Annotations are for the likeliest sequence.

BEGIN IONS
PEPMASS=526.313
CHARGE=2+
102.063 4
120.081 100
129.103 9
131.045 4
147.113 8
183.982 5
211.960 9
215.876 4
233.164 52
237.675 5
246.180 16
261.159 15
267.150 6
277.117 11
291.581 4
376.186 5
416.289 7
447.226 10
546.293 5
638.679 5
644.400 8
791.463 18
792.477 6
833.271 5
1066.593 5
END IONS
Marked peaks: {"y1": 147.113, "y2": 246.180, "y4": 416.289, "y6": 644.400, "y7": 791.463, "b2": 261.159, "y1-18": 129.103, "a2": 233.164, "FE internal": 277.117, "FEV internal": 376.186, "FEVA internal": 447.226, "immonium F": 120.081}
Call: IFFEVAVVK (prob. 0.99)
Calculated monoisotopic mass: 1050.6114 Da; Share of listed intensity explained: 79%; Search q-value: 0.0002; From protein: DNA polymerase III subunit tau (dnaX, P09122); Taxon: Bacillus subtilis; Precursor neutral mass: 1050.611 Da; Order not shown by the fragments: I1-F2, E4-V5, A6-V7

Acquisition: The material is from Bacillus subtilis subsp. subtilis str. 168. Sample conditions: strain: 168. Cleavage enzyme: trypsin. Run on Q Exactive.